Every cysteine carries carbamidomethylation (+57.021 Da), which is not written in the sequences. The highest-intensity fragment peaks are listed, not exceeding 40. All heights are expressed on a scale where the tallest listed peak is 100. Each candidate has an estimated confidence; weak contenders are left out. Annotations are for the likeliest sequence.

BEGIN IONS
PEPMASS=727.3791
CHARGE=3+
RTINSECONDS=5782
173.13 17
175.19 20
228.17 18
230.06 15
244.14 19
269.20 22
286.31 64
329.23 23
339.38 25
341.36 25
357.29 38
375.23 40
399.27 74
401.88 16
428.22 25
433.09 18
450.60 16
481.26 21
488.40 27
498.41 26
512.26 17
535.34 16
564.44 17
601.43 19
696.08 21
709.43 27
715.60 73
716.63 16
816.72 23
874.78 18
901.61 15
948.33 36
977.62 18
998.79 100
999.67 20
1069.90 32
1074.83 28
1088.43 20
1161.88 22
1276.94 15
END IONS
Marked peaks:
y1	175.19
y3	375.23
y4	488.40
y5	601.43
y6	715.60
y8	977.62
y9	1074.83
y10	1161.88
y11	1276.94
y15²⁺	874.78
y16²⁺	948.33
b2	173.13
b3	286.31
b4	433.09
y3-H2O	357.29
b3-NH3	269.20
y6 13C	716.63
Ranked matches:
  N(+0.98)GIFVEDKDSPYVNLIVTR: good, 95%
Modifications: deamidation on N1
Molecular formula: C98H154N24O32
Calculated mass: 2179.1161 Da
Mass error: -0.3 ppm
Intensity explained: 45%
Bonds covered: 12 of 18
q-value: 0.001
Precursor neutral mass: 2179.115 Da

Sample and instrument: Protease for the digest: trypsin. Fragmented using HCD. The fragment scans are low resolution (about ±0.5 m/z).